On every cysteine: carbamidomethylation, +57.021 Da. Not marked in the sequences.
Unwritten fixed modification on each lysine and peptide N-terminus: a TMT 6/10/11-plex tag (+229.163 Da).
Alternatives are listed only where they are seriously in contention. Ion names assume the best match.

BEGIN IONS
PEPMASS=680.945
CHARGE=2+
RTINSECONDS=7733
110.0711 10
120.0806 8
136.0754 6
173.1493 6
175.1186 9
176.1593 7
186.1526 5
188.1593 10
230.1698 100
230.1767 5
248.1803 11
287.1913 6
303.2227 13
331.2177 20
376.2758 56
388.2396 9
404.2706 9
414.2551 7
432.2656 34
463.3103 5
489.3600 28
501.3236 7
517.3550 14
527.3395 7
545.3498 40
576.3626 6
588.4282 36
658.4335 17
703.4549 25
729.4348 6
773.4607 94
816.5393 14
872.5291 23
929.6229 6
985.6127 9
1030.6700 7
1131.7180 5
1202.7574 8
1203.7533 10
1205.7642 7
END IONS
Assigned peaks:
y1 +K 376.2758
y2 +I 489.3600
y3 +V 588.4282
y4 +D 703.4549
y5 +I 816.5393
y6 +L 929.6229
y7 +T 1030.6700
b1 +T 331.2177
b2 +T 432.2656
b3 +L 545.3498
b4 +I 658.4335
b5 +D 773.4607
b6 +V 872.5291
b7 +I 985.6127
b2-H2O 414.2551
b3-H2O 527.3395
a1 303.2227
a2 404.2706
a3 517.3550
tag ion 230.1698
Rank 1: TTLIDVIK, very high, 99%
PTMs: only the fixed ones
Formula: C57[13C]8H115N11[15N]2O17
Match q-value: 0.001
Measured neutral mass: 1359.875 Da

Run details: Species: Sus scrofa domesticus. Sample conditions: material: lung tissue; tmt mix: control and hydrogen sulfide inhalation lung samples; fraction: fraction 4. Cleavage enzyme: trypsin. Peptides were fragmented with HCD and the spectra were recorded on Orbitrap Fusion Lumos.